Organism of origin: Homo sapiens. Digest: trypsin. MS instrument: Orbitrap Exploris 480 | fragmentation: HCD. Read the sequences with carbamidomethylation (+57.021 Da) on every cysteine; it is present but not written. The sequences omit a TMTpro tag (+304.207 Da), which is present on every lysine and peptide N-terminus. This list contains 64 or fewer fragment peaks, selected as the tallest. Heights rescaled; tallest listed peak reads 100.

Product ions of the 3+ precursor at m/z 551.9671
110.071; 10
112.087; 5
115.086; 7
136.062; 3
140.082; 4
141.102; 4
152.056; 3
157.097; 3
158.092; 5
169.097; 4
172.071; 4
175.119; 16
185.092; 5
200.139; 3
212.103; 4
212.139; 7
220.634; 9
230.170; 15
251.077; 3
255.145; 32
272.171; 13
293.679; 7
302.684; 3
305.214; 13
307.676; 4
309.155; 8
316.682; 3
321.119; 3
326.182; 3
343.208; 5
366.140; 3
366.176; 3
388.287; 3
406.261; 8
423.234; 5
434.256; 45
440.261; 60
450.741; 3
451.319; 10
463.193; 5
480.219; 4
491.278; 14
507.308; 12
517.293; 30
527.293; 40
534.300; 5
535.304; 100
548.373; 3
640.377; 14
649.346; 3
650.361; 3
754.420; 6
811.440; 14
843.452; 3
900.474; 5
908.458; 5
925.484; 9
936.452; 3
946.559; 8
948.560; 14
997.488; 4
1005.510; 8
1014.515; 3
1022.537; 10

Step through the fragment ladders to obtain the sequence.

The 3+ precursor ion, m/z 551.9671, has neutral mass 1652.879 Da.

In the y series, reading runs from the C-terminus and begins at water plus a proton (19.018):
y1 175.119: +156.101 = R
y2 272.171: +97.052 = P
y3 343.208: +71.037 = A
y4 440.261: +97.053 = P
y5 527.293: +87.032 = S
y6 640.377: +113.084 = L/I
y7 754.420: +114.043 = N
y8 811.440: +57.020 = G
y9 925.484: +114.044 = N
y10 1022.537: +97.053 = P
What remains between the final y ion and the whole peptide (MH+)? 631.35 = a gap, left open

Starting from a proton (1.007), the b series reads from the N-terminus:
b1 434.256: +433.249 = E with the terminal +304.21
b2 535.304: +101.048 = T
b? 843.452: +308.148 = a gap, left open
b? 900.474: +57.022 = G
b? 1014.515: +114.041 = N

Joining the ladders at b 535.304 and y 1022.537: 97.05 = P

Result: ETPPNGNLSPAPR, 1652.881 Da (calculated). Caveat: nothing in these steps tells L from I.

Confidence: 99%
Annotated peaks:
112.09  immonium R-NH3
141.10  int. PA-CO
157.10  int. SP-CO
158.09  y1-NH3
169.10  int. PA
172.07  int. NG
175.12  y1
185.09  int. SP
212.10  int. PN
220.63  y4²⁺
255.15  y2-NH3
272.17  y2
305.21  whole tag
309.16  int. PPN
326.18  y3-NH3
343.21  y3
366.18  int. PPNG
406.26  a1
423.23  y4-NH3
434.26  b1
440.26  y4
480.22  int. PPNGN
507.31  a2
517.29  b2-H2O
527.29  y5
535.30  b2
640.38  y6
754.42  y7
811.44  y8
843.45  b5
900.47  b6
908.46  y9-NH3
925.48  y9
997.49  b7-NH3
1005.51  y10-NH3
1014.52  b7
1022.54  y10